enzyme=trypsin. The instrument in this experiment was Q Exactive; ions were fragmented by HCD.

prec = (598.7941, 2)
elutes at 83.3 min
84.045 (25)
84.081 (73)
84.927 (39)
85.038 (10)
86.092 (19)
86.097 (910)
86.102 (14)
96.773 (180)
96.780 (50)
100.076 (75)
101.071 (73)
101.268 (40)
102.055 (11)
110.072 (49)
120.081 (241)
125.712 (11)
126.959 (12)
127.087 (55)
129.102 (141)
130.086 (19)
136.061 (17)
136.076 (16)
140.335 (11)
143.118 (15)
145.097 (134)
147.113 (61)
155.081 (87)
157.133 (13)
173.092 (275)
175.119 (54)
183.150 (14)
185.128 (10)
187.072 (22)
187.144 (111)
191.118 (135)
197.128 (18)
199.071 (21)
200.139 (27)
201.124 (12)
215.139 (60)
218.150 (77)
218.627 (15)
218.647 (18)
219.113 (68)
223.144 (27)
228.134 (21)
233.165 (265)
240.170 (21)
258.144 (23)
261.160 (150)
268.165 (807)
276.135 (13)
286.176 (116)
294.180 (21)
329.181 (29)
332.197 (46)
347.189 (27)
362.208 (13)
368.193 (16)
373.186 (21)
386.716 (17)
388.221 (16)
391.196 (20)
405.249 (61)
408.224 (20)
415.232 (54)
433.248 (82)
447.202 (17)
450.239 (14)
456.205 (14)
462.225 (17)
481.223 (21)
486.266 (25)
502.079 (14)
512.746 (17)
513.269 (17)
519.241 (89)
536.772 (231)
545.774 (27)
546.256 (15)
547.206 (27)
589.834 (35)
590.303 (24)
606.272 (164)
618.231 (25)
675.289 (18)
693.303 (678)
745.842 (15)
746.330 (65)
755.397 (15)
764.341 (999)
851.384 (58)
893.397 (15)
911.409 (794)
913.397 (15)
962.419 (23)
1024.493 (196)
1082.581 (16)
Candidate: ATLFASSGDEAK
Posterior probability: 99%
Modifications: none
Theoretical neutral mass: 1195.5721 Da
Error: +1.3 ppm
Matched intensity: 81%
Backbone bonds with an ion: 9 of 11
Residues the ladder does not order: A1-T2, G8-D9
Marked peaks: 84.045 = imm(E-H2O), 84.081 = imm(K-NH3), 86.097 = imm(L/I), 102.055 = imm(E), 120.081 = imm(F), 129.102 = y1-H2O, 130.086 = y1-NH3, 145.097 = a2, 147.113 = y1, 155.081 = b2-H2O, 173.092 = b2, 187.144 = int(TL-CO), 191.118 = int(FA-CO), 197.128 = int(TL-H2O), 200.139 = y2-H2O, 201.124 = y2-NH3, 215.139 = int(TL), 218.150 = y2, 219.113 = int(FA), 233.165 = int(LF-CO), 261.160 = int(LF), 268.165 = b3-H2O, 286.176 = b3, 329.181 = y3-H2O, 332.197 = int(LFA), 347.189 = y3, 362.208 = int(TLF), 405.249 = a4, 415.232 = b4-H2O, 433.248 = b4, 447.202 = y9-H2O++, 456.205 = y9++, 486.266 = b5-H2O, 512.746 = y10++, 519.241 = y5, 606.272 = y6, 675.289 = y7-H2O, 693.303 = y7, 746.330 = y8-H2O, 764.341 = y8, 893.397 = y9-H2O, 911.409 = y9, 1024.493 = y10